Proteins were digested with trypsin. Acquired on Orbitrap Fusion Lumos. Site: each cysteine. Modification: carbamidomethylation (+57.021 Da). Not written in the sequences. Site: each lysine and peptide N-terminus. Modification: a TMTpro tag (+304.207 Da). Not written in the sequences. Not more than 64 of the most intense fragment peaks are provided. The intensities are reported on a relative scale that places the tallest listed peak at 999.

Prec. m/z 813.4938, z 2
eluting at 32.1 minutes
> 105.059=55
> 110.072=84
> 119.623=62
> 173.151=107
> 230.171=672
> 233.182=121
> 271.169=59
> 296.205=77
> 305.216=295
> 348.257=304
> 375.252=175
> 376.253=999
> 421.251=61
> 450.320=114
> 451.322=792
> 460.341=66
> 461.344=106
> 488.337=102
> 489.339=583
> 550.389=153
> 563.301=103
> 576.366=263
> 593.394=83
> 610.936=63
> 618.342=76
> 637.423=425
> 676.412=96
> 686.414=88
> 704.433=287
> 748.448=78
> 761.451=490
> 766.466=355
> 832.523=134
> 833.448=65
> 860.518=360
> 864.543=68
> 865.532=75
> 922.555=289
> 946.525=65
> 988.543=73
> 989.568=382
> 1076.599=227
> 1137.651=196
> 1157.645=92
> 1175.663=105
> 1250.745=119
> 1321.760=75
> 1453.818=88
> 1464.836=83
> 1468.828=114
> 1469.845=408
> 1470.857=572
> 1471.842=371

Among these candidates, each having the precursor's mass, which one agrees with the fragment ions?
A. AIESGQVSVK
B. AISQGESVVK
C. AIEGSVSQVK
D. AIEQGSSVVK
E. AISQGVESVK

E = AISQGVESVK. The b and y ion matches total 11 for A, 13 for B, 9 for C, 8 for D and 17 for E.

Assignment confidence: secure, 99%
Peak identities:
305.216  cleaved tag
348.257  a1
376.253  b1
451.322  y1
461.344  a2
489.339  b2
550.389  y2
576.366  b3
637.423  y3
686.414  b4-H2O
704.433  b4
748.448  y4-H2O
761.451  b5
766.466  y4
832.523  a6
860.518  b6
865.532  y5
922.555  y6
989.568  b7
1076.599  b8
1137.651  y8
1157.645  b9-H2O
1175.663  b9
1250.745  y9